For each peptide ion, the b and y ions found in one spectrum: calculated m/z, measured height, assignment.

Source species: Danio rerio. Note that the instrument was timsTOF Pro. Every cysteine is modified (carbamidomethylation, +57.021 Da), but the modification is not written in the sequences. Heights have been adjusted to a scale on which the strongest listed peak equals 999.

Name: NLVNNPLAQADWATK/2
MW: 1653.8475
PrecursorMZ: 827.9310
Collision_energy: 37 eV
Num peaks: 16
228.13 999 b2
319.20 363 y3
327.20 454 b3
441.25 141 b4
505.28 202 y4
555.29 565 b5
620.30 787 y5
652.34 111 b6
691.34 363 y6
765.43 111 b7
819.40 313 y7
890.44 585 y8
964.52 252 b9
1100.57 293 y10
1150.59 101 b11
1214.62 121 y11

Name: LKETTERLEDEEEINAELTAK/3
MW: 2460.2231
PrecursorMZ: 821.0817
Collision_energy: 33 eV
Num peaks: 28
242.19 131 b2
371.23 999 b3
429.74 592 b7++
432.28 631 y4
472.28 131 b4
550.80 579 b9++
561.32 736 y5
608.31 697 b10++
632.36 592 y6
672.84 355 b11++
737.36 592 b12++
746.40 539 y7
801.88 447 b13++
802.39 986 y14++
858.42 723 b14++
859.49 342 y8
880.44 999 y15++
915.44 329 b15++
950.96 697 b16++
988.53 197 y9
995.48 289 y17++
1015.48 263 b17++
1046.01 500 y18++
1100.59 118 b9
1110.53 605 y19++
1117.57 131 y10
1174.58 552 y20++
1361.64 434 y12

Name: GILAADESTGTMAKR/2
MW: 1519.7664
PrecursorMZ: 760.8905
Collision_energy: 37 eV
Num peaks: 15
284.20 999 b3
355.23 418 b4
374.25 325 y3
426.27 105 b5
505.29 290 y4
541.30 651 b6
606.34 511 y5
663.36 395 y6
670.34 221 b7
764.41 267 y7
851.44 837 y8
980.48 221 y9
1095.51 395 y10
1166.55 604 y11
1237.58 465 y12

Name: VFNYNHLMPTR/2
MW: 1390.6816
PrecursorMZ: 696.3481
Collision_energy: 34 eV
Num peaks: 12
247.14 737 b2
361.19 147 b3
373.22 999 y3
504.26 672 y4
617.34 786 y5
638.29 491 b5
754.40 393 y6
775.35 213 b6
868.45 442 y7
888.44 344 b7
1019.48 590 b8
1031.51 934 y8

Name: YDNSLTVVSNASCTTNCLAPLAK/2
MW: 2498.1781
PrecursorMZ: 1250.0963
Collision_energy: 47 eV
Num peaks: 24
218.15 111 y2
279.10 20 b2
331.23 77 y3
393.14 129 b3
428.29 999 y4
480.17 129 b4
499.32 164 y5
593.26 66 b5
612.41 130 y6
694.30 143 b6
772.44 97 y7
793.37 364 b7
886.48 158 y8
892.44 202 b8
979.47 32 b9
987.53 122 y9
1088.58 129 y10
1093.52 35 b10
1164.55 43 b11
1248.61 34 y11
1251.59 32 b12
1335.64 67 y12
1406.68 46 y13
1607.75 29 y15

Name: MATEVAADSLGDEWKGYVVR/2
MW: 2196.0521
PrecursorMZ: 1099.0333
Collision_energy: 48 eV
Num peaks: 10
304.13 685 b3
373.26 400 y3
433.18 471 b4
532.24 657 b5
593.34 885 y5
603.28 285 b6
674.32 999 b7
721.44 257 y6
789.34 285 b8
1665.82 485 y15

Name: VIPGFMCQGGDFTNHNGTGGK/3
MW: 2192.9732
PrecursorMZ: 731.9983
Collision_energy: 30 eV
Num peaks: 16
310.21 466 b3
335.67 444 y7++
419.22 999 y5
443.21 644 y9++
516.75 633 y10++
533.27 244 y6
631.28 466 y13++
670.33 344 y7
775.33 389 y15++
784.37 621 y8
840.85 422 y16++
885.42 577 y9
914.38 300 y17++
942.89 500 y18++
991.42 122 y19++
1032.49 411 y10

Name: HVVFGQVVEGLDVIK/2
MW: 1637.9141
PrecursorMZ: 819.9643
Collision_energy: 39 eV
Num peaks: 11
237.13 622 b2
336.20 966 b3
359.27 147 y3
483.27 328 b4
540.29 491 b5
644.40 999 y6
668.35 180 b6
866.49 344 b8
872.51 147 y8
995.53 442 b9
1280.66 622 b12